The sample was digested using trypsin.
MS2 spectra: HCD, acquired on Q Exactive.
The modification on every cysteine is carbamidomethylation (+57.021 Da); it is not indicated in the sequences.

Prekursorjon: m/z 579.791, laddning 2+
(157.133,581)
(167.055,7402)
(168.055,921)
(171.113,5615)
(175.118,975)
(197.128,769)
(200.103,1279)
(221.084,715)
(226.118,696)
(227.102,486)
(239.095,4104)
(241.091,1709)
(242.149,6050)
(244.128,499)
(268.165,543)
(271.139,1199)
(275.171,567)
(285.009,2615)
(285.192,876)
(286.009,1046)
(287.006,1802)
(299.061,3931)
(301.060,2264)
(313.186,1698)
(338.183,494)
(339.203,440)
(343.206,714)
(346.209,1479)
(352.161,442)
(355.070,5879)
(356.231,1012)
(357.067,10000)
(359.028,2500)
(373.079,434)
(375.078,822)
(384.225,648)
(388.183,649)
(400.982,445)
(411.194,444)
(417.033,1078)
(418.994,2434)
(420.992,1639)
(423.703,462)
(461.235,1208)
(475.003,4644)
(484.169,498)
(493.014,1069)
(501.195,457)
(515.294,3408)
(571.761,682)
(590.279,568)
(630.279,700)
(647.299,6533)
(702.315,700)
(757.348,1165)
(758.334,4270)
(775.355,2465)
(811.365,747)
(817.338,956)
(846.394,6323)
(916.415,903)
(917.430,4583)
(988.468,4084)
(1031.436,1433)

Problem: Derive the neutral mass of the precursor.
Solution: 1157.567 Da = 2 × (m/z − 1.00728).

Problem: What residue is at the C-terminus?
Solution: K, that is, lysine.

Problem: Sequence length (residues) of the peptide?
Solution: Number of residues: 12.

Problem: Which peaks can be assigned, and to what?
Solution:
y2: 275.171
y3: 346.209
y4: 461.235
y5: 590.279
y6: 647.299
y7: 775.355
y7++: 388.183
y8: 846.394
y8++: 423.703
y9: 917.430
y10: 988.468
b2: 171.113
b3: 242.149
b4: 313.186
b5: 384.225
y6-NH3: 630.279
y7-H2O: 757.348
y7-NH3: 758.334
a4: 285.192
a5: 356.231
internal-AAQ: 271.139

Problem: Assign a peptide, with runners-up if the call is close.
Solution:
  GIAAAQGEDAQK: high

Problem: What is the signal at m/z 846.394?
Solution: Assignment for m/z 846.394: y8, i.e. the last 8 residues (AQGEDAQK), charge 1+.